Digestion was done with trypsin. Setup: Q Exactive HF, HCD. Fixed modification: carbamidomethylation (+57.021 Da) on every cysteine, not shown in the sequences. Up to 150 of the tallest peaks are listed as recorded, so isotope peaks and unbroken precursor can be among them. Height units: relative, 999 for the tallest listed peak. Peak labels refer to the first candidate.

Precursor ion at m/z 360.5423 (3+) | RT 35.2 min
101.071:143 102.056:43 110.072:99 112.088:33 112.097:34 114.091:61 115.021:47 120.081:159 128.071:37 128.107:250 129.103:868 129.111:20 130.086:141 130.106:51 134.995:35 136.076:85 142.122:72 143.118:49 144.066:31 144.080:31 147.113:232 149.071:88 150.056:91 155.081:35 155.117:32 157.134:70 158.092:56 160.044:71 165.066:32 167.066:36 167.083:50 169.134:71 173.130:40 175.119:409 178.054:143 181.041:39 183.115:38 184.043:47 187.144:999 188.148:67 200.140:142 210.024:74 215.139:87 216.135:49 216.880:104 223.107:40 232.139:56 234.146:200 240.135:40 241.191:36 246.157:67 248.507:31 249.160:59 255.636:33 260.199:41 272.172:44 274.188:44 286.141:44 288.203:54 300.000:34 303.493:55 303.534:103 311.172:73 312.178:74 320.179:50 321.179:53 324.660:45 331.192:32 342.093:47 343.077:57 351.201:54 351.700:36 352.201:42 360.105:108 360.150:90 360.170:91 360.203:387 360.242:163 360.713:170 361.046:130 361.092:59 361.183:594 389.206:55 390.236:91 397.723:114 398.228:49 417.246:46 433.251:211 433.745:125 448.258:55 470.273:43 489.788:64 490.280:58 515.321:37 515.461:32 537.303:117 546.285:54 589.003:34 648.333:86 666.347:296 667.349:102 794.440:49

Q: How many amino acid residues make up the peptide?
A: Its length is 10 residues.

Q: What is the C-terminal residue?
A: K, lysine.

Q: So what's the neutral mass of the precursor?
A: With 1.00728 as the proton mass, (m/z − 1.00728) × 3 = 1078.605 Da.

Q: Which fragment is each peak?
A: 102.056 Imm-E, 120.081 Imm-F, 129.103 y1-H2O, 130.086 y1-NH3, 130.106 y1-H2O isotope, 147.113 y1, 187.144 a2, 188.148 a2 isotope, 215.139 b2, 216.135 y2-H2O, 234.146 y2, 389.206 y7-NH3²⁺, 390.236 y4, 397.723 y7²⁺, 398.228 y7²⁺ isotope, 433.251 y8²⁺, 489.788 y9²⁺, 537.303 y5, 648.333 y6-H2O, 666.347 y6, 667.349 y6 isotope, 794.440 y7

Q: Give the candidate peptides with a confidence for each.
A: TIAKEFGVSK
Match confidence: almost certain

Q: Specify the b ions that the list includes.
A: b2.

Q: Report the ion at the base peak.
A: Peak at m/z 187.144, assigned a2: the first 2 residues (TI), charge 1+, minus CO.